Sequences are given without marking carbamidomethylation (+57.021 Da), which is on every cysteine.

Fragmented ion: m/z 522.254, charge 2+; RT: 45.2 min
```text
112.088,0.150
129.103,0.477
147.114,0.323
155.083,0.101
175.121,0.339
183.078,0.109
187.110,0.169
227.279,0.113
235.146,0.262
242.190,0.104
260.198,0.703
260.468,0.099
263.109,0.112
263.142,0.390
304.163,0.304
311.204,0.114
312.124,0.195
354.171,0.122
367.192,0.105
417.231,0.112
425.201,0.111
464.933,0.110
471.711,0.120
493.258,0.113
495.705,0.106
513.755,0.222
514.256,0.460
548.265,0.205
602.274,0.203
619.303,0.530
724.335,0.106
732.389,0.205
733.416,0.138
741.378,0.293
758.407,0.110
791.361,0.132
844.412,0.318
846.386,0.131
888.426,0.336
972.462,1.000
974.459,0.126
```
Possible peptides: {"AQ(-17.03)EIAMQNR": 0.60, "something unlisted": 0.40}
Observed mass: 1042.493 Da
Fragment annotation: 112.088 imm(R-NH3) | 155.083 a2 | 175.121 y1 | 183.078 b2 | 312.124 b3 | 354.171 int Q(-17.03)EI | 548.265 y4 | 602.274 y5-NH3 | 619.303 y5 | 732.389 y6 | 844.412 y7-NH3 | 972.462 y8

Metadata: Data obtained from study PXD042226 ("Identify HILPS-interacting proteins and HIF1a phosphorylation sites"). In terms of species, the sample is from Homo sapiens. Sample conditions: material: RNA pull-down eluate; treatment: bait: biotinylated antisense HILPS RNA (control). Protease for the digest: trypsin. Instrument and fragmentation method: Q Exactive, HCD.